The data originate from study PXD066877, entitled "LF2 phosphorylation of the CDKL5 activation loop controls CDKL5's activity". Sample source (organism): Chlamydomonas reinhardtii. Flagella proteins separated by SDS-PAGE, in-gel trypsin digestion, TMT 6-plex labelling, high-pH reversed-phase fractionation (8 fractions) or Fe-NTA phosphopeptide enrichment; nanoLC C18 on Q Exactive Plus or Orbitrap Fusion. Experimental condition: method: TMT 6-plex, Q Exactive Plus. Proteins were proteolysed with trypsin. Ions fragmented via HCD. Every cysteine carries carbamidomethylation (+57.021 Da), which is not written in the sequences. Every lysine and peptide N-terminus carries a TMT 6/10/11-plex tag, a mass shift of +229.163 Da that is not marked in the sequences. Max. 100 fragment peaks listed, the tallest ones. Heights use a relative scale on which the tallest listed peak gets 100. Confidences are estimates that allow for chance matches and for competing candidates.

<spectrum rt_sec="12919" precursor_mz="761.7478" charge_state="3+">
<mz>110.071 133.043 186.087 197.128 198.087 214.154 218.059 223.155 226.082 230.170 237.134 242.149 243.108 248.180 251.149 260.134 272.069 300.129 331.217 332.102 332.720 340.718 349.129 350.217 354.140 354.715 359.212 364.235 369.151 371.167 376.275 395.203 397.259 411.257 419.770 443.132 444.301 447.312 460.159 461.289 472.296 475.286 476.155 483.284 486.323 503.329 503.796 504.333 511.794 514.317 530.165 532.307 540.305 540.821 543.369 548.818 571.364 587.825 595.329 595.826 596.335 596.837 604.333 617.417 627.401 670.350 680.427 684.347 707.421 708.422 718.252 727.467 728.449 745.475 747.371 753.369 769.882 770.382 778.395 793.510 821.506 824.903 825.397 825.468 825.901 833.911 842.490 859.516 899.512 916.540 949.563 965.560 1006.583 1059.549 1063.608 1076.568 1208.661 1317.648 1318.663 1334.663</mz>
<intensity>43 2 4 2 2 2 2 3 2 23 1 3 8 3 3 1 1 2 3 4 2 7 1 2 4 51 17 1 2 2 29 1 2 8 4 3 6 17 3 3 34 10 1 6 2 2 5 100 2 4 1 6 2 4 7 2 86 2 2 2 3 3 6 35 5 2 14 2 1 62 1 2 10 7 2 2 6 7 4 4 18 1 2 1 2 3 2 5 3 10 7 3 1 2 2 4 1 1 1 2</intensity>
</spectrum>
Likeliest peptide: no reliable match
Observed mass: 2282.222 Da